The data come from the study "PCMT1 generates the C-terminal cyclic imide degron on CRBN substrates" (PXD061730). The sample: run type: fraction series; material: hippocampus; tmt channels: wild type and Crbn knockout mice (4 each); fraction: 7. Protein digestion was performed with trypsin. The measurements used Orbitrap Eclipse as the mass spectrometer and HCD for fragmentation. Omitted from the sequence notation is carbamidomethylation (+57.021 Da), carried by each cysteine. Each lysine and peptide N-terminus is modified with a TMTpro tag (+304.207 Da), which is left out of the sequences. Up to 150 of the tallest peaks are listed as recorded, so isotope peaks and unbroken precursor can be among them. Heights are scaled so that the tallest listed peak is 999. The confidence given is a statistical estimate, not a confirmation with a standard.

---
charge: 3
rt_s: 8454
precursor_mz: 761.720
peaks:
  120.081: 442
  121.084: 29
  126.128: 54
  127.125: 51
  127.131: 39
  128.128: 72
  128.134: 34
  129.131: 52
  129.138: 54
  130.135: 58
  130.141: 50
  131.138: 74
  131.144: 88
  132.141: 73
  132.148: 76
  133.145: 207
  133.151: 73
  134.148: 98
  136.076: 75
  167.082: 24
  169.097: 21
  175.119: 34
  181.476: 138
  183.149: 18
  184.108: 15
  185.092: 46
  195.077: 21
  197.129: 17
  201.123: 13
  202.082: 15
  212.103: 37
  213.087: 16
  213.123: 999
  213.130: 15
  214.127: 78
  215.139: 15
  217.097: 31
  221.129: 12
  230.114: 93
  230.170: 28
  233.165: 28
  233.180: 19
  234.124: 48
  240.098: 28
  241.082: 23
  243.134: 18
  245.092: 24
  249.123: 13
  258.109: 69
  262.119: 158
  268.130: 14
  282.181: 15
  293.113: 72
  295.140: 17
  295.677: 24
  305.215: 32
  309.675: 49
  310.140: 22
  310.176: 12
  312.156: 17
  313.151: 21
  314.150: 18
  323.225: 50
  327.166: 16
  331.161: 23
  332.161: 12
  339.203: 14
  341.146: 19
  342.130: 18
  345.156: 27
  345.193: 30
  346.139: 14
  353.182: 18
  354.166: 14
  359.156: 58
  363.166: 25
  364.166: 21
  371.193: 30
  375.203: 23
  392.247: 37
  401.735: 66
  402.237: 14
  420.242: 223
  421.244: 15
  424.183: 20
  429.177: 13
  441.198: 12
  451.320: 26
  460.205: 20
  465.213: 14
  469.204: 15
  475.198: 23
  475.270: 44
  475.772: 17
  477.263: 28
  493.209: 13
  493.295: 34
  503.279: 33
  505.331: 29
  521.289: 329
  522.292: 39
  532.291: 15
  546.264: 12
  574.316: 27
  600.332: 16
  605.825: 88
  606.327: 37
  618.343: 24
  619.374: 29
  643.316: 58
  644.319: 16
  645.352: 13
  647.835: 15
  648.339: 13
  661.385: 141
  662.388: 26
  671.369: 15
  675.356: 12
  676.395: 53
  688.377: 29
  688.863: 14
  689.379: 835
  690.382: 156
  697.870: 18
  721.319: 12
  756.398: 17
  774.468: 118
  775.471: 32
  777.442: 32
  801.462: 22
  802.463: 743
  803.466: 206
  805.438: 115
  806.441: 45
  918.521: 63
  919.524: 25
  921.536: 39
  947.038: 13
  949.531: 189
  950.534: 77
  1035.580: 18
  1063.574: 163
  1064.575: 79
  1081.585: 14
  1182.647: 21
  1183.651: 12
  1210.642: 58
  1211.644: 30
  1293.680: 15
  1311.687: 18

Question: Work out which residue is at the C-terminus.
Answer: Proline, i.e. P.

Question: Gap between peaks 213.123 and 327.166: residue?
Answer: Delta = 114.043; match: asparagine (N) (residue mass 114.043).

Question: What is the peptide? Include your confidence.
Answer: {"DTPALFNFTTQELSSNPP": "secure"}

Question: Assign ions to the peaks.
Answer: 213.123 (y2) | 689.379 (b4) | 802.463 (b5) | 120.081 (immonium F) | 521.289 (b2) | 420.242 (b1) | 133.145 (reporter) | 803.466 (b5 13C) | 949.531 (b6) | 1063.574 (b7) | 262.119 (int FN) | 690.382 (b4 13C) | 661.385 (a4) | 774.468 (a5) | 134.148 (reporter) | 230.114 (int TQ) | 131.144 (reporter) | 1064.575 (b7 13C) | 214.127 (y2 13C) | 950.534 (b6 13C) | 132.148 (reporter) | 131.138 (reporter) | 132.141 (reporter) | 133.151 (reporter) | 128.128 (reporter) | 258.109 (int QE) | 1210.642 (b8) | 359.156 (int TQE) | 130.135 (reporter) | 129.138 (reporter) | 126.128 (reporter) | 129.131 (reporter) | 127.125 (reporter) | 130.141 (reporter) | 234.124 (int FN-28) | 522.292 (b2 13C) | 127.131 (reporter) | 921.536 (a6) | 392.247 (a1) | 212.103 (int NP) | 128.134 (reporter) | 493.295 (a2) | 503.279 (b2-18) | 775.471 (a5 13C) | 305.215 (cleaved tag) | 1211.644 (b8 13C) | 371.193 (int QEL) | 121.084 (immonium F 13C) | 240.098 (int QE-18) | 345.156 (int NFT-18) | 662.388 (a4 13C) | 363.166 (int NFT) | 618.343 (b3) | 375.203 (int LFN) | 331.161 (int TTQ) | 310.140 (y3-17) | 169.097 (int PA) | 313.151 (int TTQ-18) | 1182.647 (a8) | 460.205 (int TTQE) | 341.146 (int TQE-18) | 1035.580 (a7) | 353.182 (int QEL-18) | 1311.687 (b9) | 243.134 (int EL) | 600.332 (b3-18) | 327.166 (y3) | 282.181 (int PAL) | 671.369 (b4-18) | 421.244 (b1 13C) | 215.139 (int EL-28) | 184.108 (int NP-28) | 202.082 (int SN) | 1293.680 (b9-18) | 201.123 (int LS) | 249.123 (int FT) | 221.129 (int FT-28) | 1183.651 (a8 13C)

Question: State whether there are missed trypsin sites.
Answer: Missed cleavages: none.

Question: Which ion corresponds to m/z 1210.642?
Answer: m/z 1210.642 corresponds to b8, i.e. the first 8 residues (DTPALFNF), charge 1+.